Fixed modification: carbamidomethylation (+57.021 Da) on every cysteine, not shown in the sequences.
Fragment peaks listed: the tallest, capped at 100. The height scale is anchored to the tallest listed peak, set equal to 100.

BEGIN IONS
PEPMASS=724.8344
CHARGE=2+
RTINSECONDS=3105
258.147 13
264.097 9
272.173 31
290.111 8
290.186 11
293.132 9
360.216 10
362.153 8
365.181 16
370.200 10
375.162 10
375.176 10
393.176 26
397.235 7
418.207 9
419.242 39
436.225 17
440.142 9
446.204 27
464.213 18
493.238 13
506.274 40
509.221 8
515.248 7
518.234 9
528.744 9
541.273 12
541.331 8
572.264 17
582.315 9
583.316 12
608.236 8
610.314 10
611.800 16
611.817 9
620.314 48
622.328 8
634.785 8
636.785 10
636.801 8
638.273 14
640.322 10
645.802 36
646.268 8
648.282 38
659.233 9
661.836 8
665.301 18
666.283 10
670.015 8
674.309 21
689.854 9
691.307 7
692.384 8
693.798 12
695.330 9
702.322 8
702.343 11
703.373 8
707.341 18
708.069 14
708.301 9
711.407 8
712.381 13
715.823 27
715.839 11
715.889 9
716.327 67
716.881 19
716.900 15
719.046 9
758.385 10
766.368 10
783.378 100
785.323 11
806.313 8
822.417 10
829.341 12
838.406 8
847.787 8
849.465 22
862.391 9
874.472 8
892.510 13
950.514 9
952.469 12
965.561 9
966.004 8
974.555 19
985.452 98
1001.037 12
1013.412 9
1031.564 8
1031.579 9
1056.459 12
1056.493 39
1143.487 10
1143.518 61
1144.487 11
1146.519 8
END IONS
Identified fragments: 272.173 y2+ +PR, 419.242 y3+ +F, 506.274 y4+ +S, 620.314 y5+ +N, 783.378 y6+ +Y, 985.452 y7+ +W(+15.99), 493.238 y7++, 1056.493 y8+ +A, 528.744 y8++, 1143.518 y9+ +S, 572.264 y9++, 645.802 y10++ +F, 674.309 y11++ +G, 393.176 b4+, 464.213 b5+ +A, 666.283 b6+ +W(+15.99), 829.341 b7+ +Y, 636.801 y10-H2O++, 665.301 y11-H2O++, 375.162 b4-H2O+, 446.204 b5-H2O+, 648.282 b6-H2O+, 1013.412 b9-NH3+, 365.181 a4+, 715.823 precursor-H2O++, 716.327 precursor-NH3++
First choice: TGFSAW(+15.99)YNSFPR (prob. 90%)
Molecular formula: C68H89N17O19
Calculated monoisotopic mass: 1447.6521 Da
Mass error: +1.5 ppm
Intensity explained: 52%
Bonds covered: 10 of 11
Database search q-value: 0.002
Stretches of unproven order: P11-R12

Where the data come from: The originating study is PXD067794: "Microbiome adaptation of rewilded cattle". The specimen is from Bos taurus. Recorded for this sample: material: feces; setting: rewilded free-ranging herd, forest and coastal foraging; extract: microbial cell protein, in-gel tryptic digest. Cleavage enzyme: trypsin. The mass spectrometer used for acquisition was timsTOF Pro.